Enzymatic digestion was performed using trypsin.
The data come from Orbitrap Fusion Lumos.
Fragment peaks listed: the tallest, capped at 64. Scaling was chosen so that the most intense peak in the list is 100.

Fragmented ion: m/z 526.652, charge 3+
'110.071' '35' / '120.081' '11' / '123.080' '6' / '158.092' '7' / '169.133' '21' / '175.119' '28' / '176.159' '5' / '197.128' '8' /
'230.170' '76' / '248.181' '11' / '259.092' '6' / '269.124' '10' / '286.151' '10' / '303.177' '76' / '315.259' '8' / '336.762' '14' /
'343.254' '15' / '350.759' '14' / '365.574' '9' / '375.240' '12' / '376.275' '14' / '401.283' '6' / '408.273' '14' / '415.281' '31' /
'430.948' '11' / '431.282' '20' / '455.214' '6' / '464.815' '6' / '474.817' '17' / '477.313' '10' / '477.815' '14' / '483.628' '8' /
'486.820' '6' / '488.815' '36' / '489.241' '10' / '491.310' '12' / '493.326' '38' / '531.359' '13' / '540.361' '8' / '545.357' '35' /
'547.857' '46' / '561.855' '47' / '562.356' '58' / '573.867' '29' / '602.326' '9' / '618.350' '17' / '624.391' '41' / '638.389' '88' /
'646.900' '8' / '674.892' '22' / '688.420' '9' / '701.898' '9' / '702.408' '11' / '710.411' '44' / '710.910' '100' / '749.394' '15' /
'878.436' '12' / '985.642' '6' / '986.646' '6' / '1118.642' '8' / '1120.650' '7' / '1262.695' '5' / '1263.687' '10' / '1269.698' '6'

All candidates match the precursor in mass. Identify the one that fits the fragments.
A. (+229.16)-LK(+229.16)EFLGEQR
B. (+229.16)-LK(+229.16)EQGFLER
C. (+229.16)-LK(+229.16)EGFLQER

Pick A, (+229.16)-LK(+229.16)EFLGEQR.

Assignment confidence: 0.99
Ions assigned: {"120.081": "imm. F", "158.092": "y1-NH3", "175.119": "y1", "230.170": "cleaved tag", "286.151": "y2-NH3", "303.177": "y2", "315.259": "a1", "343.254": "b1", "350.759": "b2 2+", "415.281": "b3 2+", "488.815": "b4 2+", "489.241": "y4", "545.357": "b5 2+", "573.867": "b6 2+", "602.326": "y5", "618.350": "y8 2+", "638.389": "b7 2+", "749.394": "y6", "878.436": "y7"}